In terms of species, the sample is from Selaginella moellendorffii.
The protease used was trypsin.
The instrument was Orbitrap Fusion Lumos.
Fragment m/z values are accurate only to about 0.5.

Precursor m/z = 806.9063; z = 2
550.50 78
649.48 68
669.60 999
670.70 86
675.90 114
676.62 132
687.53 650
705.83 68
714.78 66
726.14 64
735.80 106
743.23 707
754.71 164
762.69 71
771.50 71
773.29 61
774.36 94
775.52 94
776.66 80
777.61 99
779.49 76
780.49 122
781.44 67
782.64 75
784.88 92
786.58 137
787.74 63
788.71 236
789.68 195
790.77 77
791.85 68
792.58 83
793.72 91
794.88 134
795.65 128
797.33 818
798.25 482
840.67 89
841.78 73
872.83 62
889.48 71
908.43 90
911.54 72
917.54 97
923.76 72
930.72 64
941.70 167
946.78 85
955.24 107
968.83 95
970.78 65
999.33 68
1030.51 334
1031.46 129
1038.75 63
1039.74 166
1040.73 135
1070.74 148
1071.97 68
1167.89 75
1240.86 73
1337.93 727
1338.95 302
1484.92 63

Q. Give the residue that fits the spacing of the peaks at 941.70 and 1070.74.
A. Here the gap is 129.04, a match for glutamate (E) with its residue mass of 129.04.

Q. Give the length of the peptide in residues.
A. Residues: 15.

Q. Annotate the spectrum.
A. 550.50 = y6 | 649.48 = y7 +V | 941.70 = y9 +EY | 1070.74 = y10 +E | 1240.86 = y12 +GL | 1337.93 = y13 +P | 669.60 = y13++ | 1484.92 = y14 +F | 743.23 = y14++ | 923.76 = y9-H2O | 946.78 = b8-H2O | 1338.95 = y13 isotope

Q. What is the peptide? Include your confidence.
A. KFPGLEEYVTGGGMK
Posterior probability: 98%

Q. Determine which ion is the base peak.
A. At m/z 669.60: y13++, corresponding to the last 13 residues (PGLEEYVTGGGMK), charge 2+.

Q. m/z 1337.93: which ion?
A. m/z 1337.93: y13, the last 13 residues (PGLEEYVTGGGMK), charge 1+.

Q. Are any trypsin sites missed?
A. 1 altogether: after K1.

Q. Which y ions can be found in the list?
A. y6, y7, y9, y10, y12, y13 and y14.